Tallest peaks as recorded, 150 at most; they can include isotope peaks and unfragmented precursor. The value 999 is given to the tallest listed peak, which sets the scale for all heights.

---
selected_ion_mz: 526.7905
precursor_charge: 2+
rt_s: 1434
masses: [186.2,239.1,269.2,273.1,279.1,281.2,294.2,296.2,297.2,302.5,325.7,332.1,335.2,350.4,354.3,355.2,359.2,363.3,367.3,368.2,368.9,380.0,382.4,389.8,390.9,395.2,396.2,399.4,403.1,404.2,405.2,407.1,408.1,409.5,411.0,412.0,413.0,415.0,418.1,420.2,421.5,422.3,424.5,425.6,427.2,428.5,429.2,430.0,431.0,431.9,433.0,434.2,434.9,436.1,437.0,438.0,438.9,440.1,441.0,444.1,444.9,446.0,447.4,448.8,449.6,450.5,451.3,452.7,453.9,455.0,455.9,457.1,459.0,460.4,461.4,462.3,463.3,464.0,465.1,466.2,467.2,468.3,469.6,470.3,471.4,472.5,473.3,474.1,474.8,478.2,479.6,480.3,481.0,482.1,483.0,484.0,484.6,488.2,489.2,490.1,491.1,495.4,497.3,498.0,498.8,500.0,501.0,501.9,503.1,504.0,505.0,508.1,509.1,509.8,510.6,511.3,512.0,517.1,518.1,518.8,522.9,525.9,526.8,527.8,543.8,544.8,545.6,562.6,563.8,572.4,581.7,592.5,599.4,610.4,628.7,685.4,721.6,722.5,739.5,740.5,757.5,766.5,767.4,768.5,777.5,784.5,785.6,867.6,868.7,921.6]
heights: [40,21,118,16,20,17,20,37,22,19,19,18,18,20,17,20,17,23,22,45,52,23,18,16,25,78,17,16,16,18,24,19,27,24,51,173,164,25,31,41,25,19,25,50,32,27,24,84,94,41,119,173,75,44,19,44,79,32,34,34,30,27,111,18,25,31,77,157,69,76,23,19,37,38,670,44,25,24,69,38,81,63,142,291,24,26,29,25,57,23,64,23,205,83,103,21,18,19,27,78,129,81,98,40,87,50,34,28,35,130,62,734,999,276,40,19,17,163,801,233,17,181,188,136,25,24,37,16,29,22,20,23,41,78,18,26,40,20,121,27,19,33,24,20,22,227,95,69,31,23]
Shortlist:
- NAKEELVHI	99%
Formula: C46H77N13O15; Calculated monoisotopic mass: 1051.5662 Da; Error: +0.2 ppm; Bonds covered: 7 of 8; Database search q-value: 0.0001; Precursor neutral mass: 1051.566 Da
Peak assignments: y2+ 269.2; y3+ 368.2; y5+ 610.4; y6+ 739.5; y7+ 867.6; b2+ 186.2; b5+ 572.4; b6+ 685.4; b7+ 784.5; b8++ 461.4; b3-H2O+ 296.2; prec-H2O++ 518.1; y6+ isotope 740.5; b7+ isotope 785.6; y7+ isotope 868.7

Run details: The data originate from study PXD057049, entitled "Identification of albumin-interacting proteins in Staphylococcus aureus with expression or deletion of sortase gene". Sample origin: Staphylococcus aureus. Experimental condition: genotype: wild type; treatment: albumin bait; extract: albumin pull-down. Peptides were generated by digestion with trypsin. MS instrument: LTQ Orbitrap Elite | fragmentation: CID. Fragment masses are of low resolution, good to about 0.5 m/z.